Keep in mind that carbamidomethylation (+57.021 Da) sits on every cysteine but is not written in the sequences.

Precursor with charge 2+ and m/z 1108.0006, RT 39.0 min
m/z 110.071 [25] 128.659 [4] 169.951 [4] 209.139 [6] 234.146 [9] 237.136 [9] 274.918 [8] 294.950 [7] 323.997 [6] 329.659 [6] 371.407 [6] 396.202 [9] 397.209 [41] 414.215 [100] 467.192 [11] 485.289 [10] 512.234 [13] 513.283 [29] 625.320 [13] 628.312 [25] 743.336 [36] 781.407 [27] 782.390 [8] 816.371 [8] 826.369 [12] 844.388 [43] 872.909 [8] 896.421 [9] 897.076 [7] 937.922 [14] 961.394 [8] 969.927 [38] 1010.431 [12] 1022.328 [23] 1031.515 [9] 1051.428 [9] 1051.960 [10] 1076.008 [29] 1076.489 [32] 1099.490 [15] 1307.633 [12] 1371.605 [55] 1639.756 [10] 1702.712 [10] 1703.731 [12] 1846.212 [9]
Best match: IYHVDDTPSGSM[+15.9949]DGVLDYSK
Assignment confidence: 99%
PTMs: oxidation on M12
Molecular formula: C95H143N23O36S
Monoisotopic mass: 2213.9787 Da
Precursor mass error: +3.6 ppm
Share of listed intensity explained: 73%
Cleavages seen: 12 of 19
Measured neutral mass: 2213.987 Da
Order not shown by the fragments: I1-Y2, P8-M12, G14-V15, S19-K20
Labelled peaks:
m/z 110.071: immonium H
m/z 209.139: int. HV-CO
m/z 234.146: y(2)
m/z 237.136: int. HV
m/z 396.202: b(3)-H2O
m/z 397.209: y(3)
m/z 414.215: b(3)
m/z 467.192: int. HVDD
m/z 485.289: a(4)
m/z 512.234: y(4)
m/z 513.283: b(4)
m/z 625.320: y(5)
m/z 628.312: b(5)
m/z 743.336: b(6)
m/z 781.407: y(7)
m/z 826.369: b(7)-H2O
m/z 844.388: b(7)
m/z 896.421: y(8)
m/z 937.922: y(18)-CH4SO^2
m/z 961.394: y(18)-NH3^2
m/z 969.927: y(18)^2
m/z 1099.490: precursor-NH3^2
m/z 1371.605: y(13)
m/z 1639.756: b(16)-CH4SO
m/z 1702.712: y(16)
m/z 1703.731: b(16)

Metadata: The biological source of the sample is Homo sapiens. Proteins were proteolysed with trypsin. Fragmentation method: HCD.